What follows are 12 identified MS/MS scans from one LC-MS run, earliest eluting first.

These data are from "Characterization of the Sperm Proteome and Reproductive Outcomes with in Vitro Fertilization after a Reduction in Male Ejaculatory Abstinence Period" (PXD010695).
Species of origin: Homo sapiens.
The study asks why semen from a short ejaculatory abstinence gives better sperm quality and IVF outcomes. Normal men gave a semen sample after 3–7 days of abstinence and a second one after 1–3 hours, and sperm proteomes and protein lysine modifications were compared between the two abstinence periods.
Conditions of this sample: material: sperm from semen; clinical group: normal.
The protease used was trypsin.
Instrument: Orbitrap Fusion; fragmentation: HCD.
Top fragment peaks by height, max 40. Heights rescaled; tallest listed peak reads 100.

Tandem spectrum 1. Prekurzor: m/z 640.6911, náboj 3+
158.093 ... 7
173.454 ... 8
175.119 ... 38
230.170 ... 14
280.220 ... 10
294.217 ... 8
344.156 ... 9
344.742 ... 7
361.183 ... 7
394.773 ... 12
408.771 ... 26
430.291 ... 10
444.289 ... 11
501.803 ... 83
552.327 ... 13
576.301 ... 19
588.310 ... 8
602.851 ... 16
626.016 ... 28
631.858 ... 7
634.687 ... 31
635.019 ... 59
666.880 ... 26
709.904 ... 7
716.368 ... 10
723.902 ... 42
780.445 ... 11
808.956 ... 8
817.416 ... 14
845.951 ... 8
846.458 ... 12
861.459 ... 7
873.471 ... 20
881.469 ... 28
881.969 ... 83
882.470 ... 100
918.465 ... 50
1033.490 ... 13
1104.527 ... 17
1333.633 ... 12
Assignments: [(175.119, "y(1) +R"), (361.183, "y(3) +GE"), (588.310, "y(5) +NL"), (716.368, "y(6) +Q"), (817.416, "y(7) +T"), (918.465, "y(8) +T"), (1033.490, "y(9) +D"), (1104.527, "y(10) +A"), (1333.633, "y(12) +TQ"), (294.217, "b(1)^2+ +[TMT6plex]-K[TMT6plex]"), (344.742, "b(2)^2+ +T"), (408.771, "b(3)^2+ +Q"), (444.289, "b(4)^2+ +A"), (501.803, "b(5)^2+ +D"), (552.327, "b(6)^2+ +T"), (602.851, "b(7)^2+ +T"), (666.880, "b(8)^2+ +Q"), (723.902, "b(9)^2+ +N"), (780.445, "b(10)^2+ +L"), (808.956, "b(11)^2+ +G"), (873.471, "b(12)^2+ +E"), (158.093, "y(1)-17"), (344.156, "y(3)-17"), (634.687, "parent-18^3+"), (635.019, "parent-17^3+"), (230.170, "intact tag")]
Candidate: [TMT6plex]-K[TMT6plex]TQADTTQNLGER (confident, 99%)
Theoretical neutral mass: 1919.0478 Da; Intensity explained: 62%; Cleavages seen: 12 of 12; Protein's organism: Homo sapiens; Neutral mass: 1919.051 Da

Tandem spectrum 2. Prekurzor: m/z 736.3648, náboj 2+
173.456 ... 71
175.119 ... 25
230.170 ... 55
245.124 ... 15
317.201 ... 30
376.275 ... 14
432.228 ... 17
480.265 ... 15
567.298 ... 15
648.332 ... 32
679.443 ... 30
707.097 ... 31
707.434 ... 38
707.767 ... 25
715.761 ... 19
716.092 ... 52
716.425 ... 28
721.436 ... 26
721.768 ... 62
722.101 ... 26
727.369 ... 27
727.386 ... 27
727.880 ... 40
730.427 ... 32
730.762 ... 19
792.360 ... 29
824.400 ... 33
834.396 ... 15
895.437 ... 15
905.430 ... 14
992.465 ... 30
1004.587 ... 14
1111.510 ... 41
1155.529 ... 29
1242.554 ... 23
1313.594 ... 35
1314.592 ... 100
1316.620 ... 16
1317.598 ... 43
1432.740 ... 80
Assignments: [(175.119, "y(1) +R"), (648.332, "y(6)"), (834.396, "y(8) +GE"), (905.430, "y(9) +A"), (992.465, "y(10) +S"), (1155.529, "y(11) +Y"), (317.201, "b(1) +[TMT6plex]-S"), (480.265, "b(2) +Y"), (567.298, "b(3) +S"), (824.400, "b(6) +AGE"), (895.437, "b(7) +A"), (1111.510, "b(9) +SE"), (245.124, "y(2)-17"), (230.170, "intact tag")]
Candidate: [TMT6plex]-SYSAGEASEVSR (confident, 99%)
Theoretical neutral mass: 1470.7153 Da; Intensity explained: 28%; Cleavages seen: 8 of 11; Protein's organism: Homo sapiens; Neutral mass: 1470.715 Da

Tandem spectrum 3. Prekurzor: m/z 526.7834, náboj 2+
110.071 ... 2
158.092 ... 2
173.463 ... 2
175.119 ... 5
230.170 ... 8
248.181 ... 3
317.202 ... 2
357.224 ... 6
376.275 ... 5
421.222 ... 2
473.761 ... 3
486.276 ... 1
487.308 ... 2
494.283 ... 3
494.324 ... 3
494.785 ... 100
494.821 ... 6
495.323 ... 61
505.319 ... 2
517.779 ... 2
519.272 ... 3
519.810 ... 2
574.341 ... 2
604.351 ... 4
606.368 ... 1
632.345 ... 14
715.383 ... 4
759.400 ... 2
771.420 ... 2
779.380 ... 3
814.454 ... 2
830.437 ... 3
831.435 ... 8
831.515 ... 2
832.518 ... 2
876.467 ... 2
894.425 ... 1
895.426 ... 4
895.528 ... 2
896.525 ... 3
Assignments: [(175.119, "y(1) +R"), (421.222, "y(3) +M[Oxidation]V"), (317.202, "b(1) +[TMT6plex]-S"), (632.345, "b(4) +LSD"), (779.380, "b(5) +M[Oxidation]"), (158.092, "y(1)-17"), (357.224, "y(3)-64"), (715.383, "b(5)-64"), (814.454, "b(6)-64"), (604.351, "a(4)"), (494.785, "parent-64^2+"), (517.779, "parent-18^2+"), (230.170, "intact tag")]
Candidate: [TMT6plex]-SLSDM[Oxidation]VR (fairly confident, 90%)
Theoretical neutral mass: 1051.5535 Da; Intensity explained: 54%; Cleavages seen: 4 of 6; Protein's organism: Homo sapiens; Neutral mass: 1051.552 Da

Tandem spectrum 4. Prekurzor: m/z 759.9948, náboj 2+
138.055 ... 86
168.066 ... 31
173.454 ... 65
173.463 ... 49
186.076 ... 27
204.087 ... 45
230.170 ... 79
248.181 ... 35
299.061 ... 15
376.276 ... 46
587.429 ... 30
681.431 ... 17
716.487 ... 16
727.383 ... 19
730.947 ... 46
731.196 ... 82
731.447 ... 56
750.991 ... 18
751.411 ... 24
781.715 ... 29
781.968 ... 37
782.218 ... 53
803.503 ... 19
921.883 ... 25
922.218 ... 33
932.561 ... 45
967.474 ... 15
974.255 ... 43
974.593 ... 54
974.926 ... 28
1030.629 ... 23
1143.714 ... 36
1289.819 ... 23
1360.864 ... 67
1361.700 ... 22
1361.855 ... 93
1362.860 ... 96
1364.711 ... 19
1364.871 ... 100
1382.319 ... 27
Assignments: [(376.276, "y(1) +K[TMT6plex]"), (716.487, "y(5)"), (932.561, "y(7) +SE"), (587.429, "b(1) +[TMT6plex]-K[TMT6plex]"), (803.503, "b(3) +SE"), (1030.629, "b(6) +AGV"), (1143.714, "b(7) +L"), (750.991, "parent-18^2+"), (230.170, "intact tag")]
Candidate: [TMT6plex]-K[TMT6plex]SEAGVLK[TMT6plex] (fairly confident, 90%)
Theoretical neutral mass: 1517.9750 Da; Intensity explained: 19%; Cleavages seen: 4 of 7; Protein's organism: Homo sapiens; Neutral mass: 1517.975 Da

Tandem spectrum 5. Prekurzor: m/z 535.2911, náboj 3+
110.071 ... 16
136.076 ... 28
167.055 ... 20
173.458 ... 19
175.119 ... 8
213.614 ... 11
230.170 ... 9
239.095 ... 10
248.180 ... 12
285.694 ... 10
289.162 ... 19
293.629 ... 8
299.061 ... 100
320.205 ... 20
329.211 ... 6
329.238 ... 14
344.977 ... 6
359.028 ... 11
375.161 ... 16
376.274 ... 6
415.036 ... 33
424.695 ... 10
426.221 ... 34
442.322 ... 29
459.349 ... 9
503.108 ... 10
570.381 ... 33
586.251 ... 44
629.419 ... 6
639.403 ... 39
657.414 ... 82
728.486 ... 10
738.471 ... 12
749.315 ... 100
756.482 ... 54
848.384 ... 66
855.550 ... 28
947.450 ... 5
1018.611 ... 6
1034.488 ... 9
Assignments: [(175.119, "y(1) +R"), (289.162, "y(3) +GG"), (426.221, "y(4) +H"), (213.614, "y(4)^2+"), (586.251, "y(5) +C[Carbamidomethyl]"), (293.629, "y(5)^2+"), (749.315, "y(6) +Y"), (375.161, "y(6)^2+"), (848.384, "y(7) +V"), (424.695, "y(7)^2+"), (947.450, "y(8) +V"), (1034.488, "y(9) +S"), (329.238, "b(1) +[TMT6plex]-V"), (442.322, "b(2) +I"), (570.381, "b(3) +Q"), (657.414, "b(4) +S"), (756.482, "b(5) +V"), (855.550, "b(6) +V"), (1018.611, "b(7) +Y"), (639.403, "b(4)-18"), (738.471, "b(5)-18"), (629.419, "a(4)"), (728.486, "a(5)"), (110.071, "immonium H"), (136.076, "immonium Y"), (230.170, "intact tag")]
Candidate: [TMT6plex]-VIQSVVYC[Carbamidomethyl]HGGR (confident, 99%)
Theoretical neutral mass: 1602.8503 Da; Intensity explained: 72%; Cleavages seen: 10 of 11; Protein's organism: Homo sapiens; Neutral mass: 1602.851 Da

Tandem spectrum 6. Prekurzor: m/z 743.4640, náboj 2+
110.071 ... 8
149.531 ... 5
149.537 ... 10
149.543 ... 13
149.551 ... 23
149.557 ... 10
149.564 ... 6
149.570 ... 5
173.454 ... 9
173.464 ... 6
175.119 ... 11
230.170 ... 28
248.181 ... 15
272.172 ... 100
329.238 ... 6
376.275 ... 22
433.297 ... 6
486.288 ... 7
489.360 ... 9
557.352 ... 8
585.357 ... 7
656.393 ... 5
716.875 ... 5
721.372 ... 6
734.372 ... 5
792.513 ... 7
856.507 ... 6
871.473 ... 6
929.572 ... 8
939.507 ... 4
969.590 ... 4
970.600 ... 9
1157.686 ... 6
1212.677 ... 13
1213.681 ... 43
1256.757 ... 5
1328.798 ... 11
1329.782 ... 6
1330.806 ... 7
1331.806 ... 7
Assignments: [(376.275, "y(1) +K[TMT6plex]"), (792.513, "y(5)"), (929.572, "y(6) +H"), (1157.686, "y(8) +VE"), (329.238, "b(1) +[TMT6plex]-V"), (557.352, "b(3) +VE"), (110.071, "immonium H"), (230.170, "intact tag")]
Candidate: [TMT6plex]-VVEHGLFVK[TMT6plex] (fairly confident, 90%)
Theoretical neutral mass: 1484.9121 Da; Intensity explained: 19%; Cleavages seen: 4 of 8; Protein's organism: Homo sapiens; Neutral mass: 1484.913 Da
Probably co-isolated: [TMT6plex]-QQVASLIGADPR (2+, m/z 742.43): y(1) 175.119, y(2) 272.172, b(2) 486.288, b(3) 585.357, b(4) 656.393, b(6) 856.507, b(7) 969.590, b(10) 1212.677

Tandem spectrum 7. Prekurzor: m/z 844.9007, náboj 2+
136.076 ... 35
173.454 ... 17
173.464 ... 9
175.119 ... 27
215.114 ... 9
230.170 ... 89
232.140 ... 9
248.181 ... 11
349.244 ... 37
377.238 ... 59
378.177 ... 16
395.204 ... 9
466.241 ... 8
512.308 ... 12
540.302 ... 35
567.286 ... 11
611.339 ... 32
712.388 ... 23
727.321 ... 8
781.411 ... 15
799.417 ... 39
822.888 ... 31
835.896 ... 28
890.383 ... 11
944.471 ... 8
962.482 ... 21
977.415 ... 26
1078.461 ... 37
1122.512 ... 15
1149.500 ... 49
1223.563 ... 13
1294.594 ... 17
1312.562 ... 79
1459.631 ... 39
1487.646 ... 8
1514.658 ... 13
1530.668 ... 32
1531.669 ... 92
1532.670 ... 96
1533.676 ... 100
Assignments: [(175.119, "y(1) +R"), (232.140, "y(2) +G"), (395.204, "y(3) +Y"), (466.241, "y(4) +A"), (567.286, "y(5) +T"), (727.321, "y(6) +C[Carbamidomethyl]"), (890.383, "y(7) +Y"), (977.415, "y(8) +S"), (1078.461, "y(9) +T"), (1149.500, "y(10) +A"), (1312.562, "y(11) +Y"), (377.238, "b(1) +[TMT6plex]-F"), (540.302, "b(2) +Y"), (611.339, "b(3) +A"), (712.388, "b(4) +T"), (799.417, "b(5) +S"), (962.482, "b(6) +Y"), (1122.512, "b(7) +C[Carbamidomethyl]"), (1223.563, "b(8) +T"), (1294.594, "b(9) +A"), (215.114, "y(2)-17"), (378.177, "y(3)-17"), (781.411, "b(5)-18"), (944.471, "b(6)-18"), (349.244, "a(1)"), (512.308, "a(2)"), (835.896, "parent-18^2+"), (136.076, "immonium Y"), (230.170, "intact tag")]
Candidate: [TMT6plex]-FYATSYC[Carbamidomethyl]TAYGR (confident, 99%)
Theoretical neutral mass: 1687.7867 Da; Intensity explained: 63%; Cleavages seen: 11 of 11; Protein's organism: Homo sapiens; Neutral mass: 1687.787 Da

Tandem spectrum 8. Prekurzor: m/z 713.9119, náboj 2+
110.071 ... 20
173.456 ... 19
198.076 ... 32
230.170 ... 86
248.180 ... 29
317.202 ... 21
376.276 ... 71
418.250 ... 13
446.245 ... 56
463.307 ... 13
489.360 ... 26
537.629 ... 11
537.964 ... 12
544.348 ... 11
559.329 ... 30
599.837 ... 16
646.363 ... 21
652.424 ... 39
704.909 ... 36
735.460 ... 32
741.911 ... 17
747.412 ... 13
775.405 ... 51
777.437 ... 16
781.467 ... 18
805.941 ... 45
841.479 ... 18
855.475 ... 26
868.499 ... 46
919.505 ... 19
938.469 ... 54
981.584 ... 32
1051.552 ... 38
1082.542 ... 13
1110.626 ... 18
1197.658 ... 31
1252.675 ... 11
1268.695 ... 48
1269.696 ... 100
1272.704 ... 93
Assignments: [(376.276, "y(1) +K[TMT6plex]"), (489.360, "y(2) +I"), (652.424, "y(3) +Y"), (781.467, "y(4) +E"), (868.499, "y(5) +S"), (981.584, "y(6) +L"), (1110.626, "y(7) +E"), (317.202, "b(1) +[TMT6plex]-S"), (446.245, "b(2) +E"), (559.329, "b(3) +L"), (646.363, "b(4) +S"), (775.405, "b(5) +E"), (938.469, "b(6) +Y"), (1051.552, "b(7) +I"), (418.250, "a(2)"), (747.412, "a(5)"), (704.909, "parent-18^2+"), (230.170, "intact tag")]
Candidate: [TMT6plex]-SELSEYIK[TMT6plex] (confident, 99%)
Theoretical neutral mass: 1425.8121 Da; Intensity explained: 51%; Cleavages seen: 7 of 7; Protein's organism: Homo sapiens; Neutral mass: 1425.809 Da

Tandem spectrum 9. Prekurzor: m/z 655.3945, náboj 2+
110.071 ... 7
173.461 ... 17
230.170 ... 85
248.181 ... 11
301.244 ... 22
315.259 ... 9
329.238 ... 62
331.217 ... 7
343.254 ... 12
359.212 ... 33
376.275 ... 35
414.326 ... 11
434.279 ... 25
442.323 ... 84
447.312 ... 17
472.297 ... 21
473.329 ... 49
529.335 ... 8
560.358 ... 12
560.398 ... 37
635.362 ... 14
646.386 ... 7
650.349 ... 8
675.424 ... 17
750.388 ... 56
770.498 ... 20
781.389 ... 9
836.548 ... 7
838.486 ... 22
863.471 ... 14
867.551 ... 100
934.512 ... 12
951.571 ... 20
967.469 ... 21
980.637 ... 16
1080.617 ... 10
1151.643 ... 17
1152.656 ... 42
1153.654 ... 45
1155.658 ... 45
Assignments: [(376.275, "y(1) +K[TMT6plex]"), (447.312, "y(2) +A"), (560.398, "y(3) +L"), (675.424, "y(4) +D"), (838.486, "y(5) +Y"), (951.571, "y(6) +L"), (359.212, "b(1) +[TMT6plex]-E"), (472.297, "b(2) +L"), (635.362, "b(3) +Y"), (750.388, "b(4) +D"), (863.471, "b(5) +L"), (934.512, "b(6) +A"), (331.217, "a(1)"), (646.386, "parent-18^2+"), (230.170, "intact tag")]
Candidate: [TMT6plex]-ELYDLAK[TMT6plex] (confident, 99%)
Theoretical neutral mass: 1308.7695 Da; Intensity explained: 37%; Cleavages seen: 6 of 6; Protein's organism: Homo sapiens; Neutral mass: 1308.774 Da

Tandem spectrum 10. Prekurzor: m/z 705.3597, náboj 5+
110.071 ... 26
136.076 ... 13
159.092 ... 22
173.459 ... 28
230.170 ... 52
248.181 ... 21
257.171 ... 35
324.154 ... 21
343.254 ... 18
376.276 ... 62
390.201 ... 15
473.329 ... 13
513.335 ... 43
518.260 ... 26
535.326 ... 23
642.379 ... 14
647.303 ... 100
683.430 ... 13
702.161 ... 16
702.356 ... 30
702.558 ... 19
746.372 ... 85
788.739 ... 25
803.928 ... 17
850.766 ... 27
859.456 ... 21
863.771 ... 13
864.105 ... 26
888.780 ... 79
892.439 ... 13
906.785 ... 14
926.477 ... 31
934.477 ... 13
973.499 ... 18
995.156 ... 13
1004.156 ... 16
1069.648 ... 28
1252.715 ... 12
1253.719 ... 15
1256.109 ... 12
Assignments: [(376.276, "y(1) +K[TMT6plex]"), (513.335, "y(2) +H"), (257.171, "y(2)^2+"), (642.379, "y(3) +E"), (934.477, "y(5) +EY"), (803.928, "y(9)^2+"), (788.739, "y(15)^3+"), (850.766, "y(16)^3+ +W"), (888.780, "y(17)^3+ +N"), (926.477, "y(18)^3+ +I"), (390.201, "b(1) +[TMT6plex]-C[Carbamidomethyl]"), (518.260, "b(2) +Q"), (647.303, "b(3) +E"), (746.372, "b(4) +V"), (859.456, "b(5) +I"), (973.499, "b(6) +N"), (863.771, "b(17)^3+"), (906.785, "b(18)^3+ +E"), (1004.156, "b(20)^3+ +YE"), (110.071, "immonium H"), (136.076, "immonium Y"), (159.092, "immonium W"), (230.170, "intact tag"), (864.105, "b(17)^3+ isotope")]
Candidate: [TMT6plex]-C[Carbamidomethyl]QEVINWLDRNQMAEK[TMT6plex]DEYEHK[TMT6plex] (confident, 99%)
Theoretical neutral mass: 3521.7640 Da; Intensity explained: 73%; Cleavages seen: 13 of 21; Protein's organism: Homo sapiens; Neutral mass: 3521.762 Da

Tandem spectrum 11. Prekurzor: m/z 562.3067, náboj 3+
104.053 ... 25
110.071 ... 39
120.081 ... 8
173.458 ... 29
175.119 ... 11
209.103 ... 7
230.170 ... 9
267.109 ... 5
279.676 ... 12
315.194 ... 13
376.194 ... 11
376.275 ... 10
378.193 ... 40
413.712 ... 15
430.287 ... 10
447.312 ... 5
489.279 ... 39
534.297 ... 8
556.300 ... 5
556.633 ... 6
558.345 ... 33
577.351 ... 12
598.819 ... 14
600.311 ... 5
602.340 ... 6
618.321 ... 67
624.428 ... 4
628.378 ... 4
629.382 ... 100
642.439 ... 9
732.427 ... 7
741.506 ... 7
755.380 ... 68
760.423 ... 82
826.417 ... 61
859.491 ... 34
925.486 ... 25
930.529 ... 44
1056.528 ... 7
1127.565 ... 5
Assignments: [(175.119, "y(1) +R"), (376.194, "y(3) +SN"), (489.279, "y(4) +L"), (618.321, "y(5) +E"), (755.380, "y(6) +H"), (378.193, "y(6)^2+"), (826.417, "y(7) +A"), (413.712, "y(7)^2+"), (925.486, "y(8) +V"), (1056.528, "y(9) +M"), (1127.565, "y(10) +A"), (430.287, "b(2) +[TMT6plex]-SL"), (558.345, "b(3) +Q"), (629.382, "b(4) +A"), (760.423, "b(5) +M"), (859.491, "b(6) +V"), (930.529, "b(7) +A"), (534.297, "b(8)^2+ +H"), (598.819, "b(9)^2+ +E"), (600.311, "y(5)-18"), (732.427, "a(5)"), (556.300, "parent-18^3+"), (556.633, "parent-17^3+"), (209.103, "internal AH"), (267.109, "internal HE"), (104.053, "immonium M"), (110.071, "immonium H"), (230.170, "intact tag")]
Candidate: [TMT6plex]-SLQAMVAHELSNR (confident, 99%)
Theoretical neutral mass: 1683.8929 Da; Intensity explained: 87%; Cleavages seen: 10 of 12; Protein's organism: Homo sapiens; Neutral mass: 1683.898 Da

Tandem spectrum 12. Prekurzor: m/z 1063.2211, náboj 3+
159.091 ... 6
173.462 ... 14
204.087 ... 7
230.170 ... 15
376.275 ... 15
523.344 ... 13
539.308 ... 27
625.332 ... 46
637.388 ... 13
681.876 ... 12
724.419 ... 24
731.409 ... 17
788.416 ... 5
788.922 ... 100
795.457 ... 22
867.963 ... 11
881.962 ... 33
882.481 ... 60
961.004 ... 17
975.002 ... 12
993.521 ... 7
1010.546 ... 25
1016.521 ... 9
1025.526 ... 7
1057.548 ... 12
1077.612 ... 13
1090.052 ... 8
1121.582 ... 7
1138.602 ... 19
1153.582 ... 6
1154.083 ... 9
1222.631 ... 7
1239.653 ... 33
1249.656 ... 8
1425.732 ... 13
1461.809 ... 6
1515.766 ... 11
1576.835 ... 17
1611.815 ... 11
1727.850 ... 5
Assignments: [(376.275, "y(1) +K[TMT6plex]"), (523.344, "y(2) +F"), (637.388, "y(3) +N"), (724.419, "y(4) +S"), (795.457, "y(5) +A"), (882.481, "y(6) +S"), (1010.546, "y(7) +Q"), (1138.602, "y(8) +Q"), (1239.653, "y(9) +T"), (1425.732, "y(10) +W"), (1611.815, "y(11) +W"), (1077.612, "b(5)"), (539.308, "b(5)^2+"), (1249.656, "b(7) +GD"), (625.332, "b(7)^2+"), (681.876, "b(8)^2+ +L"), (1461.809, "b(9) +V"), (731.409, "b(9)^2+"), (1576.835, "b(10) +D"), (788.922, "b(10)^2+"), (881.962, "b(11)^2+ +W"), (975.002, "b(12)^2+ +W"), (1025.526, "b(13)^2+ +T"), (1153.582, "b(15)^2+ +QQ"), (993.521, "y(7)-17"), (1121.582, "y(8)-17"), (1222.631, "y(9)-17"), (1016.521, "b(13)-18^2+"), (1057.548, "parent-17^3+"), (159.091, "immonium W"), (230.170, "intact tag"), (1154.083, "b(15)^2+ isotope")]
Candidate: [TMT6plex]-NFNK[TMT6plex]DGDLVDWWTQQSASNFK[TMT6plex] (confident, 99%)
Theoretical neutral mass: 3186.6343 Da; Intensity explained: 89%; Cleavages seen: 15 of 20; Protein's organism: Homo sapiens; Neutral mass: 3186.641 Da